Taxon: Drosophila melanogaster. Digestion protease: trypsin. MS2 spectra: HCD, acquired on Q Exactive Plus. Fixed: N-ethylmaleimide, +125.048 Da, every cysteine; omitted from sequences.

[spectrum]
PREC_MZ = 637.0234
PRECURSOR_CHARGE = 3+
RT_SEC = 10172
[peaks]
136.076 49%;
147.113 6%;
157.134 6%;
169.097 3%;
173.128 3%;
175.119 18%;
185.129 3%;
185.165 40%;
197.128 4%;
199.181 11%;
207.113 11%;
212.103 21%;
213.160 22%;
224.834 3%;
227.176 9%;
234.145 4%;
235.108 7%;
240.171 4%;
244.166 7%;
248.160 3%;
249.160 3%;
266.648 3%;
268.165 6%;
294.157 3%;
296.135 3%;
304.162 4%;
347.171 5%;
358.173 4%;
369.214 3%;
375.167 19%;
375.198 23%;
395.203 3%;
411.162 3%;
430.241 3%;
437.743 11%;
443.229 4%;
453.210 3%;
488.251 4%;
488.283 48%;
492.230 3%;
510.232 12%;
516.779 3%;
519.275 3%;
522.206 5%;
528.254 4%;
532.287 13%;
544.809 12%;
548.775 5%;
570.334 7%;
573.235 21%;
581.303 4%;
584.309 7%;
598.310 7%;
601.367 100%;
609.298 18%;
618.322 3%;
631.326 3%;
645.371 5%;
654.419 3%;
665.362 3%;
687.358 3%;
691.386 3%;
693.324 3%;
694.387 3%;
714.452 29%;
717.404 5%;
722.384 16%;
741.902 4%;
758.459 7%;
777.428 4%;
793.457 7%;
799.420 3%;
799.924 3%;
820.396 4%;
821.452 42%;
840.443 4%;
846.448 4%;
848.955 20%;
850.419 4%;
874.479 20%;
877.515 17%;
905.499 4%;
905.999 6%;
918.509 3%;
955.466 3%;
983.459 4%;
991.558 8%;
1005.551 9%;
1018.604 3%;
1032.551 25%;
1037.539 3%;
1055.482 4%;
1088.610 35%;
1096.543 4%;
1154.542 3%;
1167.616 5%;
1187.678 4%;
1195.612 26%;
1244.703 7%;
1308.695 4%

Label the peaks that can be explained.
- y1, 175.12
- y2, 304.16
- y3, 375.20
- y4, 488.28
- y5, 601.37
- y6, 714.45
- y7, 877.52
- y8, 991.56
- y9, 1088.61
- y9²⁺, 544.81
- y10, 1187.68
- y11, 1244.70
- y12²⁺, 691.39
- y13²⁺, 741.90
- y14²⁺, 799.42
- y15²⁺, 848.96
- y16²⁺, 905.50
- b2, 213.16
- b6, 665.36
- b7, 722.38
- b8, 821.45
- b9, 918.51
- b10, 1032.55
- b10²⁺, 516.78
- b11, 1195.61
- b11²⁺, 598.31
- b12, 1308.70
- y3-NH3, 358.17
- y15-NH3²⁺, 840.44
- a2, 185.17
- a7, 694.39
- a8, 793.46
- a11, 1167.62
- IA-CO internal, 157.13
- IA internal, 185.13
- VP internal, 197.13
- IL-CO internal, 199.18
- PN internal, 212.10
- IL internal, 227.18
- HGV internal, 294.16
- THG internal, 296.14
- PNY internal, 375.17
- THGV internal, 395.20
- DTHG internal, 411.16
- VDTH internal, 453.21
- PNYI internal, 488.25
- Y immonium, 136.08
- y14²⁺ M+1, 799.92
- y16²⁺ M+1, 906.00

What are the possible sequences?
VLVDTHGVPNYILIAER
Estimated probability: 0.99
Close rivals: none close

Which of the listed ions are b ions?
b2, b6, b7, b8, b9, b10, b11 and b12.

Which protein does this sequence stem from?
RE03681p (Q6AWL1), residues 992 to 1008; the same sequence is also encoded elsewhere (other genes: 1).